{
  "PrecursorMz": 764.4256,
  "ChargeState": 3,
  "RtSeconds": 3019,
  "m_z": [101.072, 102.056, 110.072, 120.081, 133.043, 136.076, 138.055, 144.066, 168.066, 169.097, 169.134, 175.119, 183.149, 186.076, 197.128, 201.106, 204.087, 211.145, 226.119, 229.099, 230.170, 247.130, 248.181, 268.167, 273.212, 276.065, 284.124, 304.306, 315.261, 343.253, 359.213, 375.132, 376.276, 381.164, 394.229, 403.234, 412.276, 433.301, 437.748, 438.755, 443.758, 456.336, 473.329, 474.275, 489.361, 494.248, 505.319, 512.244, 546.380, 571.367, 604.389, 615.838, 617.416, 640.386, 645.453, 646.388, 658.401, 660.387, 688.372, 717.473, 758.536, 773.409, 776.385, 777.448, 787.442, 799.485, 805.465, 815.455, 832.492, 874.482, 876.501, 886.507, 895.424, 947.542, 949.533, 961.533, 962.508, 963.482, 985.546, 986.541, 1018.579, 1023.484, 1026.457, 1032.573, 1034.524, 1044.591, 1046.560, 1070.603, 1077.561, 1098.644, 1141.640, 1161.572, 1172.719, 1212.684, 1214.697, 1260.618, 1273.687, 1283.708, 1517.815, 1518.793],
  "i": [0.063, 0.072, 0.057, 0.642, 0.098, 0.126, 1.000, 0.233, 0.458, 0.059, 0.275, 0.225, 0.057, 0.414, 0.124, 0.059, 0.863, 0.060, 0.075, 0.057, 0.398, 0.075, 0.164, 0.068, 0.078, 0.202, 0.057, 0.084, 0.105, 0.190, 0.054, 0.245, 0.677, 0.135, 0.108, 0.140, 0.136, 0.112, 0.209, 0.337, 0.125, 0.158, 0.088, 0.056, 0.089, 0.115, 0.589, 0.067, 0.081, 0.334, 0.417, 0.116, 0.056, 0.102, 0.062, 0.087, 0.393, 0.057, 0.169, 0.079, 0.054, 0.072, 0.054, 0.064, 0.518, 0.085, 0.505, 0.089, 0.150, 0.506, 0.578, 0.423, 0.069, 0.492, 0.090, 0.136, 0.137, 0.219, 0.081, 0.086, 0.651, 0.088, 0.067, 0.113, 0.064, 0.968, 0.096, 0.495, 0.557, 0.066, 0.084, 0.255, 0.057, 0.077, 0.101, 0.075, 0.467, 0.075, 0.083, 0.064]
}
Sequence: [TMT6plex]-ILDSFAAAPVPMSTAVLR and O-linked sugar of composition HexNAc1 (+203.079 Da), position not fixed by the fragments (probable)
Identified fragments: imm. F 120.08, HexNAc fragment 138.06, HexNAc fragment 144.07, HexNAc-2H2O 168.07, AP internal 169.10, PV-CO internal 169.13, y1 175.12, HexNAc-H2O 186.08, PV internal 197.13, PM-CO internal 201.11, HexNAc 204.09, PM internal 229.10, whole tag 230.17, APV internal 268.17, a1 315.26, b1 343.25, y8++ 437.75, b2 456.34, b3 571.37, b4-H2O 640.39, y6 646.39, b4 658.40, b5 805.47, y8 874.48, b6 876.50, b7 947.54, b8 1018.58, Y0++ 1044.59, y10 1070.60, y11 1141.64, y12 1212.68, b10 1214.70, y13 1283.71, y15 1517.82

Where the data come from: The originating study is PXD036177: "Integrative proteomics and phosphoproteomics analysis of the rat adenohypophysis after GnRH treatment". The sample originates from Rattus norvegicus. Recorded for this sample: material: adenohypophysis; multiplexed conditions: negative control and GnRH (gonadorelin) treated. Enzyme used for proteolysis: trypsin. Spectra were acquired by HCD fragmentation; the instrument was Q Exactive HF.